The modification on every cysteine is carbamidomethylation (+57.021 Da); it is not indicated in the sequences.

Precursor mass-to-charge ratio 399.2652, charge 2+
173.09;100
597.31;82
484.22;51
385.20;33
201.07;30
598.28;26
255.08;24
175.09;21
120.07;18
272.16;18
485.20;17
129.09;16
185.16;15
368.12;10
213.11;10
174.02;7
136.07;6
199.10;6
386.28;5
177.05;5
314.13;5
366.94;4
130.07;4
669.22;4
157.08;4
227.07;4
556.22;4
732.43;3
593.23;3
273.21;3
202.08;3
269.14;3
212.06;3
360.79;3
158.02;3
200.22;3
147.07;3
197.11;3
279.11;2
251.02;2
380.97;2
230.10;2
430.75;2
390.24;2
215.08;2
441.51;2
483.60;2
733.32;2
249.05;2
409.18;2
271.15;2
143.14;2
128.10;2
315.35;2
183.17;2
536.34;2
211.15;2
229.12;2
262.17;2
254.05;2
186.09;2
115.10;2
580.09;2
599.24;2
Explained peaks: {"175.09": "y1 +R", "272.16": "y2 +P", "385.20": "y3 +L", "484.22": "y4 +V", "597.31": "y5 +L", "201.07": "b2 +SL", "314.13": "b3 +L", "157.08": "y1-H2O", "255.08": "y2-NH3", "368.12": "y3-NH3", "173.09": "a2", "386.28": "y3 13C", "485.20": "y4 13C", "598.28": "y5 13C"}
Possible peptides:
#1 SLLVLPR, 99%
Mods: none
Molecular formula: C37H68N10O9
Precursor error: -1.5 ppm
Share of listed intensity explained: 69%
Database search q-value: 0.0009
Organism: Drosophila melanogaster
Residues the ladder does not order: S1-L2

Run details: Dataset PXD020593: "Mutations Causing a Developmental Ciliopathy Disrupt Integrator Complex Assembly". The study covers Drosophila melanogaster and Homo sapiens. Proteins were subjected to digestion with trypsin. These spectra were measured on Orbitrap Fusion. Expect fragment mass errors of up to 0.5 m/z.